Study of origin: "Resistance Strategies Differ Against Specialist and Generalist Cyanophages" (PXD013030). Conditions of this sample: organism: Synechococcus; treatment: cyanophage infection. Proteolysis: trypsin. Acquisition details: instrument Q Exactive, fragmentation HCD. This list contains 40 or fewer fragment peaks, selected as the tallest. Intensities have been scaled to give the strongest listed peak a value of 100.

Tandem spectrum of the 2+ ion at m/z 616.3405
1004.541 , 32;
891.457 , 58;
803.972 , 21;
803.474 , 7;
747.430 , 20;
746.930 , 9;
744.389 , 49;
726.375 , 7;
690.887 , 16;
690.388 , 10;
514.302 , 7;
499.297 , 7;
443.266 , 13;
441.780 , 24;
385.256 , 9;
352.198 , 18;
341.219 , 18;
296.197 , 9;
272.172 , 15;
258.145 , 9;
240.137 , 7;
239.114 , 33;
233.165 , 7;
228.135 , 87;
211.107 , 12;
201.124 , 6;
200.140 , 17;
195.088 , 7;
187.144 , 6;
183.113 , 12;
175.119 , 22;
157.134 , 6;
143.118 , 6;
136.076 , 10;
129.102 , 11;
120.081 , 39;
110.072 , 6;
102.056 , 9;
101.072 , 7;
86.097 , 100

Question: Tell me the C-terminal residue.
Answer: It is arginine (R).

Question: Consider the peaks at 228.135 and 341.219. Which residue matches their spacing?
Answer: Delta = 113.084; match: leucine or isoleucine (L/I) (residue mass 113.084).

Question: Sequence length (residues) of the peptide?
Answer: Residue count: 10.

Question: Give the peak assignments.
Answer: y1 +R (175.12); y2 +P (272.17); y3 +L (385.26); y4 +E (514.30); y6 +ET (744.39); y7 +F (891.46); y8 +L (1004.54); b2 +LN (228.14); b3 +L (341.22); y6-H2O (726.38); b2-NH3 (211.11); a2 (200.14); Imm-L/I (86.10); Imm-E (102.06); Imm-F (120.08)

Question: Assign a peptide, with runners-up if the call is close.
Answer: LNLFETELPR
Confidence in the match: near certain
Next best: none close

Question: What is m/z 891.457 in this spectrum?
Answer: m/z 891.457 is labelled y7, which refers to the last 7 residues (FETELPR), charge 1+.